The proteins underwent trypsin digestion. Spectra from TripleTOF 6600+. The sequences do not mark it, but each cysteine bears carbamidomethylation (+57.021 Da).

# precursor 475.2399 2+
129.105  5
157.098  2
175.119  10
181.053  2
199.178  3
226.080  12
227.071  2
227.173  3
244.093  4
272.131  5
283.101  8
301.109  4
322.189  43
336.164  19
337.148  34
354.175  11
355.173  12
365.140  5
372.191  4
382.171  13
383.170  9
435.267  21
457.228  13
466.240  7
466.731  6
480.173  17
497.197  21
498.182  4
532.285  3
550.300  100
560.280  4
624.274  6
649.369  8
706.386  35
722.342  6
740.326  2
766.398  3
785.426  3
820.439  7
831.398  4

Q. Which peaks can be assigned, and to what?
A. 175.12 = y1+ | 322.19 = y2+ | 435.27 = y3+ | 550.30 = y4+ | 649.37 = y5+ | 706.39 = y6+ | 820.44 = y7+ | 244.09 = b2+ | 532.29 = y4-H2O+ | 226.08 = b2-H2O+ | 283.10 = b3-H2O+ | 382.17 = b4-H2O+ | 497.20 = b5-H2O+ | 498.18 = b5-NH3+ | 466.24 = parent-H2O++ | 466.73 = parent-NH3++ | 157.10 = internal GV

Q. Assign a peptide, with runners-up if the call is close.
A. ENGVDIFR (0.99)

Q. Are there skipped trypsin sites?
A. No missed sites.

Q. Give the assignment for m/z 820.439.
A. m/z 820.439 is due to y7+, that is, the last 7 residues (NGVDIFR), charge 1+.

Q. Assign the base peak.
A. What appears at m/z 550.300 is y4+, namely the last 4 residues (DIFR), charge 1+.